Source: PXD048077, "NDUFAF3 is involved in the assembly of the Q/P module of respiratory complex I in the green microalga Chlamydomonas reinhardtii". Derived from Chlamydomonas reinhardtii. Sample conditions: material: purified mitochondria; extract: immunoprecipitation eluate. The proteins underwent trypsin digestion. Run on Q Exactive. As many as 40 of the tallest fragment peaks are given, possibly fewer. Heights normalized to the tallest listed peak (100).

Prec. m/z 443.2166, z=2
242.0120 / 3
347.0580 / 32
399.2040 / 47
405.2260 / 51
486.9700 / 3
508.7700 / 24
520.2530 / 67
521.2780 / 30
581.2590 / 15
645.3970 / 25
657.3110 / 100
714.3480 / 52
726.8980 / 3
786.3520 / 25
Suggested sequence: DLHDMVR
Estimated confidence: secure, 98%
Modified residues: none
Precursor mass error: +1.4 ppm
Bond coverage: 3 of 6
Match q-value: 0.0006
Source protein: AAA+ ATPase domain-containing protein (CHLRE_03g144967v5, A0A2K3DV76)
Protein positions: 329-335
Protein's organism: Chlamydomonas reinhardtii
Residues whose order the peaks leave open: D1-L2, M5-R7
Peak labels: 405.2260 -> y3, 520.2530 -> y4, 657.3110 -> y5